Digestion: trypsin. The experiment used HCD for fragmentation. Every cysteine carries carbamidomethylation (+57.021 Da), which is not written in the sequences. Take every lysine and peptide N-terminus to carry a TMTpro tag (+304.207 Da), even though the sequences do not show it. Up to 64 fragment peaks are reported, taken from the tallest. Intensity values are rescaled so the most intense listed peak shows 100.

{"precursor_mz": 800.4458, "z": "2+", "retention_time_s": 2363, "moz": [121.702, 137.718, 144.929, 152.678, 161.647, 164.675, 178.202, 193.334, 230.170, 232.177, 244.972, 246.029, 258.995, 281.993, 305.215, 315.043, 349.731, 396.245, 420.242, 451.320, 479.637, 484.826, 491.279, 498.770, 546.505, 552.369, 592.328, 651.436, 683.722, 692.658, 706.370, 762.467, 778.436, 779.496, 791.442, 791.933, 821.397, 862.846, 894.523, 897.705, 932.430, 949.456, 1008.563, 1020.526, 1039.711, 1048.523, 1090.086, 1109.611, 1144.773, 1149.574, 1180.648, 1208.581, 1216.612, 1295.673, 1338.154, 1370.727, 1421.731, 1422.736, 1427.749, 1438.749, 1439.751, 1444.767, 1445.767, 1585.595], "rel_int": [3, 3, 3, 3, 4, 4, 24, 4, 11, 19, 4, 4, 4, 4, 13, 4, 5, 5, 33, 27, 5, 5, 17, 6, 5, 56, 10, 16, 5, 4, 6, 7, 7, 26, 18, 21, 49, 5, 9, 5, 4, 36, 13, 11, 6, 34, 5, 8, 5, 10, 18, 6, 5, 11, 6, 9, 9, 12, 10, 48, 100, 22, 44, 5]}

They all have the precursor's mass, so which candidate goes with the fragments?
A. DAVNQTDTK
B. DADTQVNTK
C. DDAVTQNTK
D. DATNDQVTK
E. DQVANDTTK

DATNDQVTK, candidate D. The b and y ions that match come to 8 for A, 8 for B, 6 for C, 16 for D and 6 for E.

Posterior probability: 0.99
Assigned peaks: 451.320: y1 | 552.369: y2 | 651.436: y3 | 779.496: y4 | 894.523: y5 | 1008.563: y6 | 1109.611: y7 | 1180.648: y8 | 420.242: b1 | 491.279: b2 | 592.328: b3 | 706.370: b4 | 821.397: b5 | 949.456: b6 | 1048.523: b7 | 1149.574: b8 | 762.467: y4-NH3 | 932.430: b6-NH3 | 1020.526: a7 | 791.442: p-H2O²⁺ | 791.933: p-NH3²⁺ | 305.215: cleaved tag